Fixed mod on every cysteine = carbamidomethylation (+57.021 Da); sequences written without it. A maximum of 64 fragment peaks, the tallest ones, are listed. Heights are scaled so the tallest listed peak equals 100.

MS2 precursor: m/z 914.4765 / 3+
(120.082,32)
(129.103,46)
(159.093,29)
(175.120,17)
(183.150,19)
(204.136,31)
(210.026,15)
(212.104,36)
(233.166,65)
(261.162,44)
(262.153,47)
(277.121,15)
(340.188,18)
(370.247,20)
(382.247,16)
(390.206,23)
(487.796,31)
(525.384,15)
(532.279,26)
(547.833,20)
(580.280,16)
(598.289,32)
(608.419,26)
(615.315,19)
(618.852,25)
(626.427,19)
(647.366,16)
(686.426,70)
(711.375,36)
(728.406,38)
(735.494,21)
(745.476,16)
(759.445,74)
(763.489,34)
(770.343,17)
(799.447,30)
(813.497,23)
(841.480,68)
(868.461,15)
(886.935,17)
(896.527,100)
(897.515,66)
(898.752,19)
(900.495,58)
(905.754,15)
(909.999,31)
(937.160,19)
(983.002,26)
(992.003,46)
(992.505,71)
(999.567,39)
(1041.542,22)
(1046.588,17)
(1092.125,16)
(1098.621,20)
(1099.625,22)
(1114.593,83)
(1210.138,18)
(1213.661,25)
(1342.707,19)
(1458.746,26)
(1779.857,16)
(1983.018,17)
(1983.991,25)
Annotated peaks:
y2+ +GK: 204.136
y7+: 728.406
y8+ +A: 799.447
y9+ +T: 900.495
y10+ +V: 999.567
y11+ +D: 1114.593
y12+ +V: 1213.661
y13+ +E: 1342.707
y16++ +EWD: 886.935
y18++ +PI: 992.003
y19++ +V: 1041.542
b2+ +IF: 261.162
b3+ +E: 390.206
b5+ +AA: 532.279
b7+ +KV: 759.445
b10+ +PIE: 1098.621
y1-H2O+: 129.103
y18-H2O++: 983.002
a2+: 233.166
int. FE: 277.121
int. PIE: 340.188
int. AAKV: 370.247
int. PIEWDE: 770.343
immonium F: 120.082
immonium W: 159.093
y18++ isotope: 992.505
b10+ isotope: 1099.625
Rank 1: IFEAAKVPIEWDEVDVTAVRGPDGK
How sure: high
Modifications: none; Chemical formula: C124H193N31O39; Error: +0.2 ppm; Backbone bonds with an ion: 15 of 24; Protein: Isocitrate dehydrogenase [NAD] subunit, mitochondrial (LOC113493780, A0A7E5VHB9); Protein positions: 80-104; Species: Trichoplusia ni; Order not fixed by the main ion series: I1-F2, P8-I9, W11-D12, V19-D23, G24-K25

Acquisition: Sample: Trichoplusia ni. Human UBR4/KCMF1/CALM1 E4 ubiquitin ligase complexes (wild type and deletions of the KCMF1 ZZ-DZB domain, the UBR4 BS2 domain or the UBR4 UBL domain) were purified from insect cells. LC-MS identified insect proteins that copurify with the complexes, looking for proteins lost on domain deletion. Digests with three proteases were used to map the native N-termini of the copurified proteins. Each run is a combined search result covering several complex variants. Sample details: strain: High Five cells; material: purified recombinant human UBR4/KCMF1/CALM1 complex with copurified insect proteins; extract: HisTrap affinity and size-exclusion purification. Proteins were cut into peptides with trypsin. The measurements used Orbitrap Exploris 480 as the mass spectrometer and HCD for fragmentation.